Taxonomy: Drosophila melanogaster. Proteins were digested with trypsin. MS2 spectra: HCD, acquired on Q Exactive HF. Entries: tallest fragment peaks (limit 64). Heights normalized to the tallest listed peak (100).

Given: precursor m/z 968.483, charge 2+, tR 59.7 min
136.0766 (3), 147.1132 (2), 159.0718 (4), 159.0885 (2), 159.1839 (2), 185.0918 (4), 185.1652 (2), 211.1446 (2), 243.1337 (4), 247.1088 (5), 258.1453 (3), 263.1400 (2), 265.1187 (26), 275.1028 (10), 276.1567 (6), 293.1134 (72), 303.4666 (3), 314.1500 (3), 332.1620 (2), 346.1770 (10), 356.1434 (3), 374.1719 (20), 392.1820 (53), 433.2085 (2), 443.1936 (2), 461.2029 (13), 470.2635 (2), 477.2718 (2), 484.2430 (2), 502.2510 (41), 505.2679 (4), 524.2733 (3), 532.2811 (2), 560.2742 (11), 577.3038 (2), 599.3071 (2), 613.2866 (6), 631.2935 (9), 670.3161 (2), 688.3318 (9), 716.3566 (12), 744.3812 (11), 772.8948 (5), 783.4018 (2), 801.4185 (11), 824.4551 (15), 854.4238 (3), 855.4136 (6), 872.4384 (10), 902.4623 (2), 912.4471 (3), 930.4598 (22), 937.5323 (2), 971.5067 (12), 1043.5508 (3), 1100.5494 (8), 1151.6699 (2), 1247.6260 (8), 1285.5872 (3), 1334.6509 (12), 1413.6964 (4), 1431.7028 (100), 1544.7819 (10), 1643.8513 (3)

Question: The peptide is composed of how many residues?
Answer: Peptide length = 16 residues.

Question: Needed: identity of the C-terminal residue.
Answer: That is lysine (K).

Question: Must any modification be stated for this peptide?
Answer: No, none.

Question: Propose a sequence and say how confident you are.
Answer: EYVLPSFEVQLEPEEK [0.99]

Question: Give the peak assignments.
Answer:
imm(Y): 136.0766
y1+: 147.1132
int(PS): 185.0918
int(LP): 211.1446
int(LE): 243.1337
y2-H2O+: 258.1453
int(YV): 263.1400
a2+: 265.1187
b2-H2O+: 275.1028
y2+: 276.1567
b2+: 293.1134
int(PSF-H2O): 314.1500
int(PSF): 332.1620
int(EPE): 356.1434
b3-H2O+: 374.1719
b3+: 392.1820
int(PSFE): 461.2029
int(EVQL): 470.2635
a4+: 477.2718
y4-H2O+: 484.2430
y4+: 502.2510
b4+: 505.2679
int(PSFEV): 560.2742
y5-H2O+: 613.2866
y5+: 631.2935
int(PSFEVQ): 688.3318
y12++: 716.3566
y6+: 744.3812
y13++: 772.8948
y7-H2O+: 854.4238
y7-NH3+: 855.4136
y7+: 872.4384
y8+: 971.5067
y9+: 1100.5494
y10+: 1247.6260
y11+: 1334.6509
y12-H2O+: 1413.6964
y12+: 1431.7028
y13+: 1544.7819
y14+: 1643.8513

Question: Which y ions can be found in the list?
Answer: y1, y2, y4, y5, y6, y7, y8, y9, y10, y11, y12, y13 and y14.